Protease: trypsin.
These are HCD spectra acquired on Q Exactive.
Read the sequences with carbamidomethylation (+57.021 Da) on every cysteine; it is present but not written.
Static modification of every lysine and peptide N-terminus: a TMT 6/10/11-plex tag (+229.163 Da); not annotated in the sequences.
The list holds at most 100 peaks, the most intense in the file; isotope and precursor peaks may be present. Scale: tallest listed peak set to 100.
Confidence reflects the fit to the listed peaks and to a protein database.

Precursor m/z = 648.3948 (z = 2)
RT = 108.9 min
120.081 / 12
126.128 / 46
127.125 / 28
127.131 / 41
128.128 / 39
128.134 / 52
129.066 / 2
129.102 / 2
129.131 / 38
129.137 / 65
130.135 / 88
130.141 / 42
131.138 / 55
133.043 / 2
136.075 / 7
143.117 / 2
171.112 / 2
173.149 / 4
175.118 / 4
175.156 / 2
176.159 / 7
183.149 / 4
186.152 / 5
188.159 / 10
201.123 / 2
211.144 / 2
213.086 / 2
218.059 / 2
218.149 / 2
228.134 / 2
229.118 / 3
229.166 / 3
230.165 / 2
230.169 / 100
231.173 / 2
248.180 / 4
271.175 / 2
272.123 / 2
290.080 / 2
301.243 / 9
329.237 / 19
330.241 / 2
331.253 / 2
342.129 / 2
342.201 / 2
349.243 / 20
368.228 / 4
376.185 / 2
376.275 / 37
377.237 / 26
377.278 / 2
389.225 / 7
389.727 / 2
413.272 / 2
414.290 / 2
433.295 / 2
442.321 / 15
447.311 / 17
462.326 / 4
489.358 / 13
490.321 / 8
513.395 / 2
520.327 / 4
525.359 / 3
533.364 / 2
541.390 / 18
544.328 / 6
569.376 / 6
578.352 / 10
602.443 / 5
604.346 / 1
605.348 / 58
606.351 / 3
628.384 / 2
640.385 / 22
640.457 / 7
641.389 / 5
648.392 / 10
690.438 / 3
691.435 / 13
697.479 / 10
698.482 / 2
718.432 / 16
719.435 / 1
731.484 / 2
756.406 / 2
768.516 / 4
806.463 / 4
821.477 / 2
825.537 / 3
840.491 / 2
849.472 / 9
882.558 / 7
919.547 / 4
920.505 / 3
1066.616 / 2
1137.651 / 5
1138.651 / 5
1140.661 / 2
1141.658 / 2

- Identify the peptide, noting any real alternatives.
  {"FLDLMAK": "99%"}

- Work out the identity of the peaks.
    230.169 cleaved tag
  130.135 reporter ion
  129.137 reporter ion
  605.348 b3
  131.138 reporter ion
  128.134 reporter ion
  126.128 reporter ion
  130.141 reporter ion
  127.131 reporter ion
  128.128 reporter ion
  129.131 reporter ion
  376.275 y1
  127.125 reporter ion
  377.237 b1
  349.243 a1
  447.311 y2
  718.432 b4
  691.435 y4
  120.081 F immonium
  648.392 parent++
  578.352 y3
  849.472 b5
  490.321 b2
  806.463 y5
  462.326 a2
  919.547 y6
  606.351 b3 M+1
  690.438 a4
  920.505 b6
  231.173 cleaved tag M+1
  377.278 y1 M+1
  821.477 a5
  342.201 internal LDL
  719.435 b4 M+1

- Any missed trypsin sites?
  Zero.

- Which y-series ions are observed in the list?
  y1, y2, y3, y4, y5 and y6.